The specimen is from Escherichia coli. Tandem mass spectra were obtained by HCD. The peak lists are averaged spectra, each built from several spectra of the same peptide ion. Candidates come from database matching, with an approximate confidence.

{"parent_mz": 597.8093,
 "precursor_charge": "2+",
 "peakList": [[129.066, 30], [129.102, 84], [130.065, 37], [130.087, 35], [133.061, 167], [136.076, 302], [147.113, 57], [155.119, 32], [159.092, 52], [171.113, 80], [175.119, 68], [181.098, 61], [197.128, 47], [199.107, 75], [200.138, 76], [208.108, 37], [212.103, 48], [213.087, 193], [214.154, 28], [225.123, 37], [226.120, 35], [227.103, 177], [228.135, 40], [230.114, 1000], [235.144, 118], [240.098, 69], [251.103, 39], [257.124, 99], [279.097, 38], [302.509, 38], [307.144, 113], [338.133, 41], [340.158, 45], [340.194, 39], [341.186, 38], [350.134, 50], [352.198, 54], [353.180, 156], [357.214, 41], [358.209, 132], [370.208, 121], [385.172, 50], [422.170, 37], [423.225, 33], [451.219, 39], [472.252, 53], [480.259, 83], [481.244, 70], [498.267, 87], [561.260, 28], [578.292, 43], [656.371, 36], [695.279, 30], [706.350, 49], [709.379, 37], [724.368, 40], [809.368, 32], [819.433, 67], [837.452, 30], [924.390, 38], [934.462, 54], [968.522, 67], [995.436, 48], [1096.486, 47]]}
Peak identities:
133.061  y1
230.114  y2
370.208  b3
498.267  b4
724.368  b6
837.452  b7
212.103  y2-H2O
213.087  y2-NH3
340.158  y3-H2O
225.123  b2-NH3
352.198  b3-H2O
353.180  b3-NH3
480.259  b4-H2O
481.244  b4-NH3
578.292  b5-NH3
706.350  b6-H2O
819.433  b7-H2O
214.154  a2
199.107  PE-CO internal
226.120  QP internal
227.103  PE internal
257.124  QQ internal
Plausible peptides: {"QLQQPEIQPN": "almost certain, 99%"}
Theoretical neutral mass: 1193.6041 Da
Backbone bonds with an ion: 6 of 9
Protein match: NAD-dependent protein deacylase (cobB, P75960)
Position in protein: 98-107
Species: Escherichia coli
Residues the ladder does not order: Q1-Q3, P5-E6